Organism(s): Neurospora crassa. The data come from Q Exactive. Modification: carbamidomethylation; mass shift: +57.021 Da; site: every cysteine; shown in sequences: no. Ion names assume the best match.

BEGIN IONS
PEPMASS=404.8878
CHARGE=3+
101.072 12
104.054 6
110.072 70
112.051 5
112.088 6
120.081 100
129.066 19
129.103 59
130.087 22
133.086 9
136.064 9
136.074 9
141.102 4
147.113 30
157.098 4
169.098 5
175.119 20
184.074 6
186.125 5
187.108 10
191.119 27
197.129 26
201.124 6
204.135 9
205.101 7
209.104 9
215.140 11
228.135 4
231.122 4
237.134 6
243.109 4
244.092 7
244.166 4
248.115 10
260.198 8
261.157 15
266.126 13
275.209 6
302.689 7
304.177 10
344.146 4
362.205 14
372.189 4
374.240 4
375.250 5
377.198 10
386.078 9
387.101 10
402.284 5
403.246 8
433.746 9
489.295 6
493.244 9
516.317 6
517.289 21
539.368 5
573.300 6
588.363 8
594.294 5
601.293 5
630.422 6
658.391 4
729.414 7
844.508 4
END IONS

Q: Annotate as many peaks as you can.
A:
  101.072 a1
  110.072 immonium H
  112.088 immonium R-NH3
  129.103 y1-H2O
  130.087 y1-NH3
  147.113 y1
  248.115 b2-H2O
  261.157 y2
  266.126 b2
  362.205 y3

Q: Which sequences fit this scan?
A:
  QHCLRRTNK, 90%